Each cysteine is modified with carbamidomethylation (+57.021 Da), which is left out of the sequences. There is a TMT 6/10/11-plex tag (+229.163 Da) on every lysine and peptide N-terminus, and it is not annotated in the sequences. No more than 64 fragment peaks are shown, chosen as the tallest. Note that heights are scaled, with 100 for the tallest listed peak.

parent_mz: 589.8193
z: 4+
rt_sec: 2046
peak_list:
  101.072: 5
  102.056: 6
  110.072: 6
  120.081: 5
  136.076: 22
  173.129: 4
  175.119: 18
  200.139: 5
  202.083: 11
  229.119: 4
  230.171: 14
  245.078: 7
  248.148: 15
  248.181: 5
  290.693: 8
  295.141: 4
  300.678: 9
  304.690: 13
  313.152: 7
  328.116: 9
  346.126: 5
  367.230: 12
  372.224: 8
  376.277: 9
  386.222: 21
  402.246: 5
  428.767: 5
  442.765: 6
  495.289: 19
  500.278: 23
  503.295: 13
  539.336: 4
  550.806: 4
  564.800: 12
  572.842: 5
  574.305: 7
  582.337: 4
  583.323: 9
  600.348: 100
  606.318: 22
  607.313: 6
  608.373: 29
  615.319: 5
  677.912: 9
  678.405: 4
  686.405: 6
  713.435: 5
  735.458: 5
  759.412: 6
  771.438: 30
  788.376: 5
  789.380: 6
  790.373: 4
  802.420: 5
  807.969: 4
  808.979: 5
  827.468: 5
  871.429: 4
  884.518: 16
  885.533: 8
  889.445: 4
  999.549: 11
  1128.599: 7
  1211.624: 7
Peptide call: HQLYIDETVNSNIPTNLR (0.99)
Chemical formula: C100[13C]4H167N28[15N]O33 | Precursor error: +4.0 ppm | Share of listed intensity explained: 77% | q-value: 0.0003 | Protein: Fibrinogen beta chain (FGB, P02675) | Organism: Homo sapiens | Residues whose order the peaks leave open: V9-S11, N16-L17
Interpreted peaks:
y(1) 175.119
y(3) 402.246
y(4) 503.295
y(5) 600.348
y(5)²⁺ 300.678
y(6) 713.435
y(7) 827.468
b(1) 367.230
b(2) 495.289
b(2)²⁺ 248.148
b(3) 608.373
b(3)²⁺ 304.690
b(4) 771.438
b(4)²⁺ 386.222
b(5) 884.518
b(5)²⁺ 442.765
b(6) 999.549
b(6)²⁺ 500.278
b(7) 1128.599
b(7)²⁺ 564.800
b(8)²⁺ 615.319
y(5)-H2O 582.337
y(5)-NH3 583.323
b(8)-H2O 1211.624
b(8)-H2O²⁺ 606.318
internal-NS 202.083
internal-ID 229.119
internal-DE 245.078
internal-PTN-H2O 295.141
internal-PTN 313.152
internal-DET-H2O 328.116
internal-DET 346.126
immonium Q 101.072
immonium E 102.056
immonium H 110.072
immonium Y 136.076
cleaved tag 230.171

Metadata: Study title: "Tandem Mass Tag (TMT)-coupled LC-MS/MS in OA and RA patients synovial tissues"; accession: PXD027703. The sample analysed here came from Homo sapiens. Recorded for this sample: run type: fraction series; material: synovial tissue; mixed groups: rheumatoid arthritis pools and osteoarthritis pools; extract: high pH reversed-phase peptide fraction. Digestion of the proteins employed trypsin. Fragmentation by HCD; spectra measured on Q Exactive.